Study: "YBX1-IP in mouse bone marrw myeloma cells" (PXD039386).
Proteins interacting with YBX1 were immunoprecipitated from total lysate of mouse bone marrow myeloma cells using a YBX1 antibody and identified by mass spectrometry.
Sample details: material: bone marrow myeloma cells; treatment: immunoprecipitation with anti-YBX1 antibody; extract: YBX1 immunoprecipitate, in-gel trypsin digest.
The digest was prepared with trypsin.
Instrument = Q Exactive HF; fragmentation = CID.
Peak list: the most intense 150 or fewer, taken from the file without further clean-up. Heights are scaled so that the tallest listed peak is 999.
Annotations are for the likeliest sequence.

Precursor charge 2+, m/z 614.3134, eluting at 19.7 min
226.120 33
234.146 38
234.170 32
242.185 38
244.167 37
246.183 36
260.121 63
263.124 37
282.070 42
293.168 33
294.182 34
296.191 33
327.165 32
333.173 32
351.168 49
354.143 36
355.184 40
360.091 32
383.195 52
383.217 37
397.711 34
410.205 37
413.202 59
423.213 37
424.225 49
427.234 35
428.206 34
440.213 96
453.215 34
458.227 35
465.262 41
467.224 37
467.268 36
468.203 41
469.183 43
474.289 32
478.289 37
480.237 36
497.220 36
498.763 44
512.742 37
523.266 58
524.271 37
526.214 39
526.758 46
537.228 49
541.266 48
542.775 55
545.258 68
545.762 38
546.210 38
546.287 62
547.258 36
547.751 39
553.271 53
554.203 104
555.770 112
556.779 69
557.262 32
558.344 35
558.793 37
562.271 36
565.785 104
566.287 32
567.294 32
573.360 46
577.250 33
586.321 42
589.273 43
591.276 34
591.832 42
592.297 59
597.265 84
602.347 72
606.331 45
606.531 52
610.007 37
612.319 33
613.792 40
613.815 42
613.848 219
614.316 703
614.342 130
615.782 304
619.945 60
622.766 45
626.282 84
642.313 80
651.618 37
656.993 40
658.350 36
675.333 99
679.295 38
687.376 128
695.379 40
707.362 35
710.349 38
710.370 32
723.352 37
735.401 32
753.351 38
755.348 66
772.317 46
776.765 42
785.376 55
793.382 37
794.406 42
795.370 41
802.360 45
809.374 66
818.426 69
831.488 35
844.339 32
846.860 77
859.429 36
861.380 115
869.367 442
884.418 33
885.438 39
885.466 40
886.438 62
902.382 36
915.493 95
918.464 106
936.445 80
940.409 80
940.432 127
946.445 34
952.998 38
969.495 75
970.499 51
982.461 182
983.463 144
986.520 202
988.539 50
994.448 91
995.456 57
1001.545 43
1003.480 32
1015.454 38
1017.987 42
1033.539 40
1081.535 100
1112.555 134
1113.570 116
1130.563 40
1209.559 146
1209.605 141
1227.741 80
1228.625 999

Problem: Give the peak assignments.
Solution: 246.183 y2, 293.168 y5-NH3^2, 410.205 b4, 474.289 y4, 565.785 y10^2, 566.287 y10^2 M+1, 602.347 y5, 614.316 precursor^2, 626.282 b6, 818.426 y7, 869.367 b8, 982.461 b9, 983.463 b9 M+1, 1033.539 y9, 1081.535 b10, 1112.555 y10-H2O, 1130.563 y10

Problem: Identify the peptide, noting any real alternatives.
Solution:
1) PPNTTDQDLVK (95%)

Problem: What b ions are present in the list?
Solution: b4, b6, b8, b9 and b10.

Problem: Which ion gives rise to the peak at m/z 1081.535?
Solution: m/z 1081.535 represents b10, namely the first 10 residues (PPNTTDQDLV), charge 1+.

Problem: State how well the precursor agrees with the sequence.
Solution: m/z (calc) = 614.3144; error = -1.7 ppm.